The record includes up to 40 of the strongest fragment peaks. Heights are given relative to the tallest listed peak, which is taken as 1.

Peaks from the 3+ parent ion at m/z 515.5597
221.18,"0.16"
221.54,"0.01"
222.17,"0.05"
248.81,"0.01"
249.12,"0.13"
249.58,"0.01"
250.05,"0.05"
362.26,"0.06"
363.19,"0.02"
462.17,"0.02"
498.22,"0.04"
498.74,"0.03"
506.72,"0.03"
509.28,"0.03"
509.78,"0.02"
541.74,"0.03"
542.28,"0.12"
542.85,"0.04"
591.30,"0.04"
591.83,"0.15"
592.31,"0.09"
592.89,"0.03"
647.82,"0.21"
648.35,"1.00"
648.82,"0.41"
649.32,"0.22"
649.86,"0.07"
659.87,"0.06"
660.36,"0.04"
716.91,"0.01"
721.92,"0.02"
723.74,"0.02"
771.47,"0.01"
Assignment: NEESSGHFFFTDK
Match confidence: very likely
Lower-ranked matches: none found
Modifications: none | Calculated monoisotopic mass: 1543.6579 Da | Mass error: -0.4 ppm | Bonds covered: 1 of 12 | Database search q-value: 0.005 | Protein match: U3 small nucleolar RNA-associated protein 4 (UTP4, Q06679) | Organism: Saccharomyces cerevisiae | Neutral mass: 1543.657 Da
Identified fragments: b10 2+ 591.83

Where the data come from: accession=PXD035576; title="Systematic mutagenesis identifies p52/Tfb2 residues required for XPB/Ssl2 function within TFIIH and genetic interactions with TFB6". Organism(s): Saccharomyces cerevisiae. Sample details: material: Rad3-protein A immunoprecipitate (TFIIH) from whole-cell extract; medium: CSM minus leucine; extract: IgG pull-down, TEV elution, trypsin digest. The peptides come from proteins digested with trypsin. Instrument of acquisition: Orbitrap Eclipse. Fragment m/z values are accurate only to about 0.5.